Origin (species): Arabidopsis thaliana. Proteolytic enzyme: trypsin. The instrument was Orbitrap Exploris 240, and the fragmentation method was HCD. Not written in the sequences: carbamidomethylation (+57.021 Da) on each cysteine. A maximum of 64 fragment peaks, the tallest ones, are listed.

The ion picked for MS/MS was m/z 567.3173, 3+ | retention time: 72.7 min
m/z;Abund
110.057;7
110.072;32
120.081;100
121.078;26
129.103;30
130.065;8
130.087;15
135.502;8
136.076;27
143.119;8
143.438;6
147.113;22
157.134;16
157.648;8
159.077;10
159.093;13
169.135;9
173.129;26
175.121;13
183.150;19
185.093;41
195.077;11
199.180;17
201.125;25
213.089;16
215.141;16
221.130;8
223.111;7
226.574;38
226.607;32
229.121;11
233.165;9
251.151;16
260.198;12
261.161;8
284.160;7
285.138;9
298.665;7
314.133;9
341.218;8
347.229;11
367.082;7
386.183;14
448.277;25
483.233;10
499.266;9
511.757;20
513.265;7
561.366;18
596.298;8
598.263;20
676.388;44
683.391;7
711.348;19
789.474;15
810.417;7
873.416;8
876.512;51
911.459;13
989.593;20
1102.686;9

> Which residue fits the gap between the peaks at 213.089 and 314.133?
Spacing 101.044 -> threonine (T), residue mass 101.048.

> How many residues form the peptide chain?
Residues: 15.

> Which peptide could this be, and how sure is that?
DPTFHLISIDLTSLK (confidence 0.99)

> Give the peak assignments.
110.072: imm(H), 120.081: imm(F), 129.103: y(1)-H2O, 130.087: y(1)-NH3, 147.113: y(1), 173.129: int. IS-CO, 185.093: a(2), 195.077: b(2)-H2O, 201.125: int. IS, 213.089: b(2), 215.141: int. LT, 229.121: int. ID, 251.151: int. HL, 260.198: y(2), 285.138: int. FH, 314.133: b(3), 347.229: y(3), 386.183: int. TFH, 448.277: y(4), 483.233: int. PTFH, 499.266: int. TFHL, 561.366: y(5), 598.263: b(5), 676.388: y(6), 711.348: b(6), 789.474: y(7), 876.512: y(8), 911.459: b(8), 989.593: y(9), 1102.686: y(10)

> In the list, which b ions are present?
b2, b3, b5, b6 and b8.

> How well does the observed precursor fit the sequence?
The theoretical m/z is 567.3137, which gives an error of +6.4 ppm.

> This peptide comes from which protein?
(thale cress) hypothetical protein (AT9943_LOCUS12726, A0A7G2ERH4), residues 35 to 49 (shared; other genes: 3).